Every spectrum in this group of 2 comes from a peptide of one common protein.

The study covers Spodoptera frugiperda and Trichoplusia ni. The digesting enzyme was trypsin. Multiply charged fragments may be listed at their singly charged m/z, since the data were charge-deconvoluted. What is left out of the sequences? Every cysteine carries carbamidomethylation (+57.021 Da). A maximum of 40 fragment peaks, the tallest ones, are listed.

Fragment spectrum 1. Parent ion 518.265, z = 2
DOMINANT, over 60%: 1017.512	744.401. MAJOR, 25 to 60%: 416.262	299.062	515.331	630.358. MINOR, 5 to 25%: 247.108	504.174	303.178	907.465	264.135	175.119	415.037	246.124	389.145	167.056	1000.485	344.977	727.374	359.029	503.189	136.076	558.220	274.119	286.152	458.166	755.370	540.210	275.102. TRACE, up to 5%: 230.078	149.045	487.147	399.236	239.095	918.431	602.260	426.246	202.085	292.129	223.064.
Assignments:
136.076,Imm-Y
175.119,y1
230.078,internal ND
264.135,a2
274.119,b2-H2O
275.102,b2-NH3
286.152,y2-NH3
292.129,b2
303.178,y2
389.145,b3-NH3
399.236,y3-NH3
416.262,y3
503.189,b4-H2O
504.174,b4-NH3
515.331,y4
602.260,b5-H2O
630.358,y5
727.374,y6-NH3
744.401,y6
907.465,y7
Proposed sequence: QYNDVLQR 99%

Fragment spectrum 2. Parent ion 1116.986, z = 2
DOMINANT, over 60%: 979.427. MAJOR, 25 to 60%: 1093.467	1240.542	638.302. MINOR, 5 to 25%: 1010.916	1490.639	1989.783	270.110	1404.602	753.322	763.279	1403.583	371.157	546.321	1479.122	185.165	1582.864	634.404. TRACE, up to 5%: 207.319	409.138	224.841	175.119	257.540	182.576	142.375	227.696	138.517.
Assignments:
175.119,y1
185.165,a2
270.110,internal PGD
371.157,internal PGDT
638.302,y5
753.322,y6
979.427,y8
1010.916,y17++
1093.467,y9
1240.542,y10
1403.583,y11
1490.639,y12
Proposed sequence: LVPGDTCSYFNPEDGGWYR 99%

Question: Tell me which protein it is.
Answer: Uncharacterized protein LOC113509034 isoform X3 (LOC113509034, A0A7E5X655, Trichoplusia ni).

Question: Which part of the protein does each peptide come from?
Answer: LVPGDTCSYFNPEDGGWYR (590-608), QYNDVLQR (744-751).

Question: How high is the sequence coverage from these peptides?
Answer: Sequence coverage is 2% (27 of 1104 residues).